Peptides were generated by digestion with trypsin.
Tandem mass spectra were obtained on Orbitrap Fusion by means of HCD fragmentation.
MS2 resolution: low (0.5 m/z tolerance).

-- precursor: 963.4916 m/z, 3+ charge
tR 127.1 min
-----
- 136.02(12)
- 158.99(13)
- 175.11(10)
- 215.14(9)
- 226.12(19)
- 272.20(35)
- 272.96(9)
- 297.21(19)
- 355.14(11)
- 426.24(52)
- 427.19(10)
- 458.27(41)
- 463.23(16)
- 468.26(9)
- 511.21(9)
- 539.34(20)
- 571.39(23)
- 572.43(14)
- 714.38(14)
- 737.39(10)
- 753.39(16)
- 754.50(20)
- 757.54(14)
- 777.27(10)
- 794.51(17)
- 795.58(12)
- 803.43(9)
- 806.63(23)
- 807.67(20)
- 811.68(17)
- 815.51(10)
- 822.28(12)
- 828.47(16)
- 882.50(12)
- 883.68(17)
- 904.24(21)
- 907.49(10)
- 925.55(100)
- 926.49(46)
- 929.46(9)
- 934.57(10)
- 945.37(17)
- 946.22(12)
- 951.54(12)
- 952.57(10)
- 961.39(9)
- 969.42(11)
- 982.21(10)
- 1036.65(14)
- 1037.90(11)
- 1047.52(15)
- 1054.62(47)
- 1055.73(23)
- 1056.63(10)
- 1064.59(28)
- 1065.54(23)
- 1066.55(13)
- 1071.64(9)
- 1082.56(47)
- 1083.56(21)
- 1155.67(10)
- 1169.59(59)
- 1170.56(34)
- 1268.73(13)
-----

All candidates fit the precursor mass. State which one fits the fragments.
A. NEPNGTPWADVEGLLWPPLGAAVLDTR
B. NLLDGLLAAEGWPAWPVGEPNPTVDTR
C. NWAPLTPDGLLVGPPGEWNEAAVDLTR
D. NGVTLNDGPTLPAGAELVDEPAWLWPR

Pick D, NGVTLNDGPTLPAGAELVDEPAWLWPR. Per candidate, the matched b and y ions number 5 for A, 1 for B, 6 for C and 15 for D.

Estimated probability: 99%
Annotated peaks: {"y7": 925.55, "y9": 1169.59, "y8": 1054.62, "b11": 1082.56, "y7 13C": 926.49, "y3": 458.27, "y2": 272.20, "y9 13C": 1170.56, "b11-H2O": 1064.59, "y4": 571.39, "y8 13C": 1055.73, "y16 2+": 904.24, "b11 13C": 1083.56, "b16 2+": 754.50, "b8-H2O": 753.39, "y6": 828.47, "y5": 757.54, "b7": 714.38, "Imm-W": 158.99, "y10": 1268.73, "b10-H2O or y17-H2O 2+": 951.54, "b4-NH3": 355.14, "b10": 969.42, "y7-H2O": 907.49, "y1": 175.11, "b5-NH3": 468.26}